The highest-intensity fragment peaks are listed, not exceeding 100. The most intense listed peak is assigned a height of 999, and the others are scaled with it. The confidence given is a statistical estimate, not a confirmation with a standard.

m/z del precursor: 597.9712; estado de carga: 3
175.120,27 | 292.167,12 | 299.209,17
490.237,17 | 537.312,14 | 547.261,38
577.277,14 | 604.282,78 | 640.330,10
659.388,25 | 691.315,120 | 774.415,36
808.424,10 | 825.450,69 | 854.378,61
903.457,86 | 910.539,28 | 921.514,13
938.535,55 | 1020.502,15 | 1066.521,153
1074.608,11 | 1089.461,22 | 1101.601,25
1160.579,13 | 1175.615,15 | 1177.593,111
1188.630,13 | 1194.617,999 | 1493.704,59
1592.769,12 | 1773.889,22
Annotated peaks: y1 +R (175.120) | y6 (490.237) | y7 +G (547.261) | y8 +G (604.282) | y9 +S (691.315) | y10 +Y (854.378) | y15 (1493.704) | y16 +V (1592.769) | b3 +KAV (299.209) | b7 (825.450) | b8 +I (938.535) | b9 +Y (1101.601) | b10 +S (1188.630) | b7-NH3 (808.424) | b8-NH3 (921.514) | a8 (910.539) | int(PK[Carbamidomethyl]EDI) (640.330)
Putative peptide: KAVPK[Carbamidomethyl]EDIYSGGGGGGSR (confidence 50%) / KAVPKE[Carbamidomethyl]DIYSGGGGGGSR (confidence 15%) / KAVPKED[Carbamidomethyl]IYSGGGGGGSR (confidence 10%)
Observed mass: 1790.892 Da

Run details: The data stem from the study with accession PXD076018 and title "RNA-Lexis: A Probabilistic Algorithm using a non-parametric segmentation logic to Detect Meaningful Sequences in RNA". Sampled organism(s): Homo sapiens. Enzyme used for proteolysis: trypsin. Data acquired on Orbitrap Exploris 480. Note that fragments of known charge are reported as if singly charged.